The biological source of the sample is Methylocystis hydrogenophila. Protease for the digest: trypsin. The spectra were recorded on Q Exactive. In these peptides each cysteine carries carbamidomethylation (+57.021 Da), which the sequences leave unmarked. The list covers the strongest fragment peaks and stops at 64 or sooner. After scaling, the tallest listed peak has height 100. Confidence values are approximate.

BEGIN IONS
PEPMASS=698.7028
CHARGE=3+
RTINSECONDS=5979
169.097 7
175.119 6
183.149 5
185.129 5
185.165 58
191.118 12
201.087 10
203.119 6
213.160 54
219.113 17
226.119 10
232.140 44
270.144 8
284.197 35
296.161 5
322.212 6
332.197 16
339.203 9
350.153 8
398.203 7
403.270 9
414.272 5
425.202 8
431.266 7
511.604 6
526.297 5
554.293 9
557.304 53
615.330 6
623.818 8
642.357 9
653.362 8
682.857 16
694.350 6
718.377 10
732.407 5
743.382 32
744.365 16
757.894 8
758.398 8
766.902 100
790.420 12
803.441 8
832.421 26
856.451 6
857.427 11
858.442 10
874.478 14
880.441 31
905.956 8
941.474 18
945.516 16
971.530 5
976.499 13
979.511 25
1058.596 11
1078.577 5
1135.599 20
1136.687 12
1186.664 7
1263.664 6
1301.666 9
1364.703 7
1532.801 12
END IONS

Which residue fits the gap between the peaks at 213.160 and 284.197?
The separation is 71.037, consistent with alanine (A) at residue mass 71.037.

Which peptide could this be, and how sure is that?
VLAFMPATQGVVHWPLDGR
Estimated probability: 0.99

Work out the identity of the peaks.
{"175.119": "y1 +R", "232.140": "y2 +G", "557.304": "y5 +PLD", "743.382": "y6 +W", "880.441": "y7 +H", "979.511": "y8 +V", "1078.577": "y9 +V", "1135.599": "y10 +G", "1263.664": "y11 +Q", "1364.703": "y12 +T", "682.857": "y12++", "718.377": "y13++ +A", "1532.801": "y14 +P", "766.902": "y14++", "832.421": "y15++ +M", "905.956": "y16++ +F", "941.474": "y17++ +A", "213.160": "b2 +VL", "284.197": "b3 +A", "431.266": "b4 +F", "874.478": "b16++", "623.818": "y11-NH3++", "757.894": "y14-H2O++", "185.165": "a2", "403.270": "a4", "169.097": "internal PA", "185.129": "internal LA", "191.118": "internal AF-CO", "219.113": "internal AF", "270.144": "internal PAT", "332.197": "internal LAF", "350.153": "internal AFM", "398.203": "internal PATQ", "554.293": "internal PATQGV", "758.398": "y14-H2O++ isotope"}
Looks chimeric with: LPQLAAAFEALPR, 2+, precursor 698.90. Ions: b3 339.203, y6 732.407, y7 803.441, y9 945.516, y10 1058.596, y11 1186.664